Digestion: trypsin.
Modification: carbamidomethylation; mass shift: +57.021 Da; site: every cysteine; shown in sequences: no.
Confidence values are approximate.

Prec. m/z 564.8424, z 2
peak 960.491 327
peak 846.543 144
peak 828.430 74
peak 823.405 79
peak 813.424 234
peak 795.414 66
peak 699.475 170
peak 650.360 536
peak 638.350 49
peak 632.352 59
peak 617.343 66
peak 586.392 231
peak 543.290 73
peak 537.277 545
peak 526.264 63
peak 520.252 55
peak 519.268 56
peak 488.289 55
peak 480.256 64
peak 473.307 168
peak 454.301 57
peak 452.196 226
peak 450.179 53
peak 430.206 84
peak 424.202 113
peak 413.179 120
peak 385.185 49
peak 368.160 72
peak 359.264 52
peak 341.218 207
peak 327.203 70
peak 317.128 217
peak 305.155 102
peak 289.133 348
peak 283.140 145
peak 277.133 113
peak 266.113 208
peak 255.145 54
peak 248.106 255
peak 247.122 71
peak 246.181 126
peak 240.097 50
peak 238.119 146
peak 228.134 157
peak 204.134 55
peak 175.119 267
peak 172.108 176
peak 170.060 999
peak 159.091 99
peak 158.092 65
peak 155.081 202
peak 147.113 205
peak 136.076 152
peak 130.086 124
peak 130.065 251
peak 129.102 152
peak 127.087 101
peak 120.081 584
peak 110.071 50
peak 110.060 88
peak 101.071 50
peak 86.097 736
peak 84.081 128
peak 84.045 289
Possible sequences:
1) (+26.02)-QQFLINLVK	90%
Modifications: an acetaldehyde adduct on the N-terminus | Theoretical neutral mass: 1127.6703 Da | Mass error: -0.0 ppm | Bond coverage: 8 of 8 | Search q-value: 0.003 | Residues whose order the peaks leave open: none
Identified fragments: immonium Q-NH3 = 84.05; immonium K-NH3 = 84.08; immonium L/I = 86.10; immonium Q = 101.07; immonium F = 120.08; a1+ = 127.09; y1-H2O+ = 129.10; y1-NH3+ = 130.09; y1+ = 147.11; b1+ = 155.08; y2+ = 246.18; a2+ = 255.15; b2-NH3+ = 266.11; b2+ = 283.14; internal NLV = 327.20; internal LIN = 341.22; y3+ = 359.26; b3-NH3+ = 413.18; b3+ = 430.21; internal LINL = 454.30; y4+ = 473.31; internal FLIN = 488.29; b4-NH3+ = 526.26; b4+ = 543.29; y5+ = 586.39; y6+ = 699.48; y7+ = 846.54